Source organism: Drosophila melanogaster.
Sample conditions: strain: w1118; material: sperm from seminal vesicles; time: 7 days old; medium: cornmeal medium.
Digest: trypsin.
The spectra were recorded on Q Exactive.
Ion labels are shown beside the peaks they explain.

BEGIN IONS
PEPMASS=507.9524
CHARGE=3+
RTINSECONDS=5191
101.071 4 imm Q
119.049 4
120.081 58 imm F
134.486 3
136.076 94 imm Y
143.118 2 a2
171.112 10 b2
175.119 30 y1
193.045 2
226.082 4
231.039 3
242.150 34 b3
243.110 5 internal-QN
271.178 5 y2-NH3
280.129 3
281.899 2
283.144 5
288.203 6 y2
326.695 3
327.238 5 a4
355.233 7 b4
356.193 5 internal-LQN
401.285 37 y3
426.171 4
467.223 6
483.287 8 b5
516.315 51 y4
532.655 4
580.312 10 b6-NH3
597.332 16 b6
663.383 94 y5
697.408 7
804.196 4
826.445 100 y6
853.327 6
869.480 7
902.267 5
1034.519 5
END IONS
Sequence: IGALQNVYFDIIR (prob. 0.99)
Mods: none
Elemental formula: C71H112N18O19
Mass error: +0.2 ppm
Cleavages seen: 11 of 12
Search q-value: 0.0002
Protein's organism: Drosophila melanogaster
Stretches of unproven order: I1-G2